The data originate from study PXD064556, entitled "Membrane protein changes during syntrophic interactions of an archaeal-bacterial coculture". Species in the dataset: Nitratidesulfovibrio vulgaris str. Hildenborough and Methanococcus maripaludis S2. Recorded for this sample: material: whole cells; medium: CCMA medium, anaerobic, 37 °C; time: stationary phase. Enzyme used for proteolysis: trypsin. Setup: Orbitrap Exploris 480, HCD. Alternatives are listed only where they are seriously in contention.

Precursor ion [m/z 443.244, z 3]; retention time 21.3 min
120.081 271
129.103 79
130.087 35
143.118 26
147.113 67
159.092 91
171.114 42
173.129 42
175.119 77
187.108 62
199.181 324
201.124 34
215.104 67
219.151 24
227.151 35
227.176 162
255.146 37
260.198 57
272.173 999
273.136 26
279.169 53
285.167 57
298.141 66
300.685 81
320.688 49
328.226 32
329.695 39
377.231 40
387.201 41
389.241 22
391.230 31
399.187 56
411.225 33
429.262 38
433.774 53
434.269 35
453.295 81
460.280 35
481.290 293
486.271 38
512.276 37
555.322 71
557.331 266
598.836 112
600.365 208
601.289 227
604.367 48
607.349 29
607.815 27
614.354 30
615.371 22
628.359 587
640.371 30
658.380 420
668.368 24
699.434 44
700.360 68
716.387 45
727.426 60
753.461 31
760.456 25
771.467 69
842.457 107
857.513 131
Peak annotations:
* 175.119 = y(1) +R
* 272.173 = y(2) +P
* 387.201 = y(3) +D
* 486.271 = y(4) +V
* 601.289 = y(5) +D
* 700.360 = y(6) +V
* 285.167 = b(3) +GAR
* 481.290 = b(5) +PV
* 628.359 = b(6) +F
* 727.426 = b(7) +V
* 842.457 = b(8) +D
* 255.146 = y(2)-NH3
* 453.295 = a(5)
* 600.365 = a(6)
* 699.434 = a(7)
* 187.108 = internal-VD-CO
* 215.104 = internal-VD
* 120.081 = imm F
Assignment: GARPVFVDVDPR
How sure: 0.99
Lower-ranked matches: nothing close
Formula: C59H94N18O17 | Bond coverage: 8 of 11 | Protein: Aminotransferase, DegT/DnrJ/EryC1/StrS family (DVU_3010, Q726U6) | Location: 99-110 | Order not fixed by the main ion series: G1-R3, P4-V5
Probably mixed in: LLTPAEIK/2 at m/z 442.78, with y(1) 147.113, b(2) 227.176, y(2) 260.198, b(3) 328.226, y(3) 389.241, y(4) 460.280, y(5) 557.331, y(6) 658.380, y(7) 771.467